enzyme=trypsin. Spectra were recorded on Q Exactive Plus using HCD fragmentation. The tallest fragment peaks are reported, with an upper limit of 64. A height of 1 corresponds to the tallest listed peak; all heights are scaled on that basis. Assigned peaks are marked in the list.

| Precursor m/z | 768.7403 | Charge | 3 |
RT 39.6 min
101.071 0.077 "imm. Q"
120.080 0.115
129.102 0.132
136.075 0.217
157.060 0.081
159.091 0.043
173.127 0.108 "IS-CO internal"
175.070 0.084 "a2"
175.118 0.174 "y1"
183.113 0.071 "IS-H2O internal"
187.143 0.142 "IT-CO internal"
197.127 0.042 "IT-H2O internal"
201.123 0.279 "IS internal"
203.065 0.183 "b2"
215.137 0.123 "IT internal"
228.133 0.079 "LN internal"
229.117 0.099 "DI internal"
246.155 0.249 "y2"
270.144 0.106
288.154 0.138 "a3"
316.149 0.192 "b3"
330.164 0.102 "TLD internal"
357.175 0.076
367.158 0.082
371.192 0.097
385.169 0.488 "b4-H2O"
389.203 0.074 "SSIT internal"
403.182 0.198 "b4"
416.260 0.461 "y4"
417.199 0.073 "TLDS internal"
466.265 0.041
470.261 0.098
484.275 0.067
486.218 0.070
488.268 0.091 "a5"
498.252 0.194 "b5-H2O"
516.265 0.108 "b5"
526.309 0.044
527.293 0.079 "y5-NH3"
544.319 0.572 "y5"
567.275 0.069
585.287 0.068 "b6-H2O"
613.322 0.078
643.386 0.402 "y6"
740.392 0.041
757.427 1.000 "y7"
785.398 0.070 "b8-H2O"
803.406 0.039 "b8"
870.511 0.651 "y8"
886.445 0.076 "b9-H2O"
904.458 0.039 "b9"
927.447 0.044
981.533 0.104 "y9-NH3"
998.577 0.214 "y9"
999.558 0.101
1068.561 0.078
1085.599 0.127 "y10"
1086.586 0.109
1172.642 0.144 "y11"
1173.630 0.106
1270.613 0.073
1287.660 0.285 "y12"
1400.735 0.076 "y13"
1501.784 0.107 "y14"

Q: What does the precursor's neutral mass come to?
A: 2303.199 Da, which is the difference m/z − 1.00728 multiplied by 3.

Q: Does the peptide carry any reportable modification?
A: No, none.

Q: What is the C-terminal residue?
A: The residue is arginine (R).

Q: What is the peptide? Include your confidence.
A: SDISLSSITLDSSQLNVQGLAR
Reliability: very high

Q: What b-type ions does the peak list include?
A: b2, b3, b4, b5, b8 and b9.

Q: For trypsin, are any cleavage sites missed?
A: No.

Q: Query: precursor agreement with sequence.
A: The error is +1.0 ppm, given a calculated m/z of 768.7396.